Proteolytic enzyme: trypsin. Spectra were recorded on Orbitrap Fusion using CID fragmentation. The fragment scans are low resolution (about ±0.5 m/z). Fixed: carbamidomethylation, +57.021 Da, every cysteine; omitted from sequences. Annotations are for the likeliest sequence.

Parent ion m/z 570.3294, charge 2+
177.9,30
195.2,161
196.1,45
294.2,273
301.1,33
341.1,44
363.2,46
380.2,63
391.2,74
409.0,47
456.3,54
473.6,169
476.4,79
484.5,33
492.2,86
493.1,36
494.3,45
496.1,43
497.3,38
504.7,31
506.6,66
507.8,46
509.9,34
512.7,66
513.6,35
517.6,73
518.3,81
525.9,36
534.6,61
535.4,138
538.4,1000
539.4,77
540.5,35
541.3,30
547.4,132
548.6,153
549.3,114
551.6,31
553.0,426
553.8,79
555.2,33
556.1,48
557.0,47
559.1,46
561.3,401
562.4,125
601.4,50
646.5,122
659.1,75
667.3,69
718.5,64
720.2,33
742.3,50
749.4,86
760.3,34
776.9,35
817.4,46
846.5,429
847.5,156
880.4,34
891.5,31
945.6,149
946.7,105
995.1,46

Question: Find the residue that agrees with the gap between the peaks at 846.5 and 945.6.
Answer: Observed difference: 99.1. Matching residue: valine (V). Residue mass: 99.1.

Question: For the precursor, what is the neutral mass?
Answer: A neutral mass of 1138.644 Da follows from (m/z − 1.00728) × 2.

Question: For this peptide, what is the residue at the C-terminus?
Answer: Lysine, i.e. K.

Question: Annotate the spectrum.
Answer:
ion	m/z
y3+	391.2
y4+	547.4
y5+	646.5
y7+	846.5
y8+	945.6
y8++	473.6
b2+	195.2
b5+	494.3
b7+	749.4
b4-H2O+	363.2
b5-H2O+	476.4
y2+ or b3+	294.2
parent-H2O++	561.3
y7+ isotope	847.5
y8+ isotope	946.7

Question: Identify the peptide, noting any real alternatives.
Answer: GHVSLVRPM(+15.99)K, 98%